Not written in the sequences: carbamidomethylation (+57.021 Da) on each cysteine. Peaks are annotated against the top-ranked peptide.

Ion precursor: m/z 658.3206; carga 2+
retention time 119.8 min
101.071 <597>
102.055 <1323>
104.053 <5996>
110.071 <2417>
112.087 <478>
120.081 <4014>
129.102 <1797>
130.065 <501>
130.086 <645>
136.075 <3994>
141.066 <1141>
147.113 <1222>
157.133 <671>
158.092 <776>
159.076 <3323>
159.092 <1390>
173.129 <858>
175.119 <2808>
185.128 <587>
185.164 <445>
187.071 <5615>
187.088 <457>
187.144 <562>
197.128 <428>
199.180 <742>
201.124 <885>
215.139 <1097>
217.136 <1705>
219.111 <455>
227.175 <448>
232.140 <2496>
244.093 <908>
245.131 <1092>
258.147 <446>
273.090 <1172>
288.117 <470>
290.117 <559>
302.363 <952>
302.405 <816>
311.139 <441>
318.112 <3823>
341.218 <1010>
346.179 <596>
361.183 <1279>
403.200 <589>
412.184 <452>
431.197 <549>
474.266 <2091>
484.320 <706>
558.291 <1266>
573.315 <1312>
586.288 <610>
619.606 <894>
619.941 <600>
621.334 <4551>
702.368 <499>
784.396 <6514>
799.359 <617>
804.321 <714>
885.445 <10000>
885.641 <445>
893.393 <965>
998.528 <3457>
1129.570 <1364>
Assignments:
175.119: y1
232.140: y2
361.183: y3
474.266: y4
621.334: y5
784.396: y6
885.445: y7
998.528: y8
1129.570: y9
187.071: b2
318.112: b3
431.197: b4
158.092: y1-17
159.076: a2
290.117: a3
403.200: a4
187.144: int. LT-28
197.128: int. LT-18
215.139: int. LT
217.136: int. ML-28
245.131: int. ML
311.139: int. YF
346.179: int. MLT
412.184: int. TYF
102.055: imm. E
104.053: imm. M
112.087: imm. R-17
120.081: imm. F
136.075: imm. Y
Match: GEMLTYFLEGR
Est. probability: 99%
PTMs: none
Formula: C59H90N14O18S
Explained intensity: 71%
Backbone bonds with an ion: 9 of 10
Observed mass: 1314.627 Da
Order not fixed by the main ion series: G1-E2

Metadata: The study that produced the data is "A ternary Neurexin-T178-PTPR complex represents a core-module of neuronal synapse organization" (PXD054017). The study covers Mus musculus and Rattus norvegicus. Sample details: material: brain membrane fraction; treatment: none (input membranes); method: Q Exactive HF-X, HCD top25. Digestion enzyme: trypsin. Which fragmentation method? HCD.